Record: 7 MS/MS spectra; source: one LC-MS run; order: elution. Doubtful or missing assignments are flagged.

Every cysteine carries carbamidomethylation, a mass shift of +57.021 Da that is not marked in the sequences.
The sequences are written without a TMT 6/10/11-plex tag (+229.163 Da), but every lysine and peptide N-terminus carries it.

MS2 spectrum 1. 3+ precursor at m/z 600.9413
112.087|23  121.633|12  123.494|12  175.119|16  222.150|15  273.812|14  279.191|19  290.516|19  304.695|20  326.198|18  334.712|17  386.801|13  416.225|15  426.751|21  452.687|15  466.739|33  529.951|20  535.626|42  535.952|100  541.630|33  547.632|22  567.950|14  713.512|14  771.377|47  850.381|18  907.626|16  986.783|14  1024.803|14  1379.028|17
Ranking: none found
Neutral mass: 1799.802 Da

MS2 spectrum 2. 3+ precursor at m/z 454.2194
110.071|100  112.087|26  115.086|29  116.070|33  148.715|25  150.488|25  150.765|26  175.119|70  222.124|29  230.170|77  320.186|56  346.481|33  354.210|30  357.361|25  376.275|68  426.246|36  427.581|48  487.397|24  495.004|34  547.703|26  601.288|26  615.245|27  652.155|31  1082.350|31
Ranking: no reliable match
Neutral mass: 1359.636 Da

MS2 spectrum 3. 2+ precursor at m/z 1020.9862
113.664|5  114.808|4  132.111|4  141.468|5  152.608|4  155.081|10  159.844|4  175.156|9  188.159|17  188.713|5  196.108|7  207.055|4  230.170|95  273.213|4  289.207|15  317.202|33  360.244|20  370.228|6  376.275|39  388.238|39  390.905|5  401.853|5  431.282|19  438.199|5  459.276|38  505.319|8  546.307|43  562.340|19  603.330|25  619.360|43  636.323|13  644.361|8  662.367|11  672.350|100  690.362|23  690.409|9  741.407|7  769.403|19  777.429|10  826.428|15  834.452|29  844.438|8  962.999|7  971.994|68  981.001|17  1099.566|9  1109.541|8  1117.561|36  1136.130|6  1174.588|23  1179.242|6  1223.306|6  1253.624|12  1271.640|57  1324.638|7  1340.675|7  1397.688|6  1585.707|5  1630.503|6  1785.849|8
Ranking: unidentified
Neutral mass: 2039.958 Da

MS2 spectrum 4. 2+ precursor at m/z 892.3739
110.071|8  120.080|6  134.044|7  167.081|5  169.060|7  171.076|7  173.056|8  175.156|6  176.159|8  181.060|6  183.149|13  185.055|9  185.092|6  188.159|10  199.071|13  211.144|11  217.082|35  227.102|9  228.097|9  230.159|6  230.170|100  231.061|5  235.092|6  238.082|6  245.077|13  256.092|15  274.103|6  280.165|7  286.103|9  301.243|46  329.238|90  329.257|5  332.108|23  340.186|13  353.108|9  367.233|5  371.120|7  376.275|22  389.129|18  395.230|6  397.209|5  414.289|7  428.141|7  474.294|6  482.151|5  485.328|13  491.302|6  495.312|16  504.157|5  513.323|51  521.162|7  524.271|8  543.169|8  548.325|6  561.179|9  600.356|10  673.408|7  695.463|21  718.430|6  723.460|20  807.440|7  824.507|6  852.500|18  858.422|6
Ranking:
* VPSPLEGSEGDGDT(+79.97)D	very likely, 85%
* VPSPLEGS(+79.97)EGDGDTD	long shot, 15%
The peaks do not settle the modification site.
Chemical formula: C67[13C]4H112N16[15N]O34P | Explained intensity: 67% | Bonds covered: 5 of 14 | From protein: Pseudouridylate synthase 1 homolog (PUS1, Q9Y606) | Taxon: Homo sapiens | Neutral mass: 1782.733 Da | Residues whose order the peaks leave open: P2-S3, P4-L5, G7-T14
What each peak is under the best match:
y1 134.044
int(PS-H2O) 167.081
int(GD) 173.056
int(PL-CO) 183.149
int(PS) 185.092
int(PL) 211.144
y2-H3PO4 217.082
tag ion 230.170
int(EGS-H2O) 256.092
int(EGS) 274.103
a1 301.243
b1 329.238
y3-H3PO4 332.108
int(PLE) 340.186
y4-H3PO4 389.129
int(PSPL) 395.230
int(PLEG) 397.209
a3 485.328
b3-H2O 495.312
y5-H3PO4 504.157
b3 513.323
int(PSPLE) 524.271
y6-H3PO4 561.179
a5 695.463
b5 723.460
a6 824.507
b6 852.500

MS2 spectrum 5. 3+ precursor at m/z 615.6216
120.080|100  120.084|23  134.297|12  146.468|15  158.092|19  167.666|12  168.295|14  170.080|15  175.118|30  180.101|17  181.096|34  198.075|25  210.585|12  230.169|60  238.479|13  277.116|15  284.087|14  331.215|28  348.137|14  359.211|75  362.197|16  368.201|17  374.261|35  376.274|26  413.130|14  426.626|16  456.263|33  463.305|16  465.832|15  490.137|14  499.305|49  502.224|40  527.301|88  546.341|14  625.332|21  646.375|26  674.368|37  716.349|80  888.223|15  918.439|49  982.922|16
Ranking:
* EPAFEDITLES(+79.97)ER	likely, 80%
* EPAFEDIT(+79.97)LESER	long shot, 5%
The peaks do not settle the modification site.
From protein: Pre-mRNA-processing factor 40 homolog A (PRPF40A, O75400) | Taxon: Homo sapiens | Neutral mass: 1843.843 Da
What each peak is under the best match:
imm F 120.080
y1-NH3 158.092
y1 175.118
tag ion 230.169
int(FE) 277.116
a1 331.215
y5-H2O(2+) 348.137
b1 359.211
b2 456.263
a3 499.305
y4-H3PO4 502.224
b3 527.301
a4 646.375
b4 674.368
y6-H3PO4 716.349
b6 918.439

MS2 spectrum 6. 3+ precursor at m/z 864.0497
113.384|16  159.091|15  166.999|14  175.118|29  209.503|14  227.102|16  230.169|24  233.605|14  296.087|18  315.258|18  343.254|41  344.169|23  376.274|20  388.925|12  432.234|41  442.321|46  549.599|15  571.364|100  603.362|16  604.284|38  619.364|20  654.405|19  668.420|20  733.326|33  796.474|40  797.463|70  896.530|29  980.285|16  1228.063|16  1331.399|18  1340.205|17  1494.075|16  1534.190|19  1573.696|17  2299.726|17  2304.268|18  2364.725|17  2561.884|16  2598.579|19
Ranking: unassigned
Neutral mass: 2589.127 Da

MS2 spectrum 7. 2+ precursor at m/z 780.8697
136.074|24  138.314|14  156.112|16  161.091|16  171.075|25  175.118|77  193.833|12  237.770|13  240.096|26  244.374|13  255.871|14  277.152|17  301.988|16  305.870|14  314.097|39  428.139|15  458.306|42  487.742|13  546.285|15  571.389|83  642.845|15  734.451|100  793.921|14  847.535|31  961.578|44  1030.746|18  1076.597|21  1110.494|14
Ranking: unassigned
Neutral mass: 1559.725 Da

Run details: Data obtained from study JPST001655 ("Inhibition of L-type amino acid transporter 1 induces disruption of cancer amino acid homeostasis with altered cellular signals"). This one is from Homo sapiens. Experimental condition: material: biliary tract cancer cells; strain: KKU-100; time: 30 min; extract: Fe(III)-IMAC phosphopeptide enrichment. The digestion used trypsin. Mass spectrometer: Q Exactive.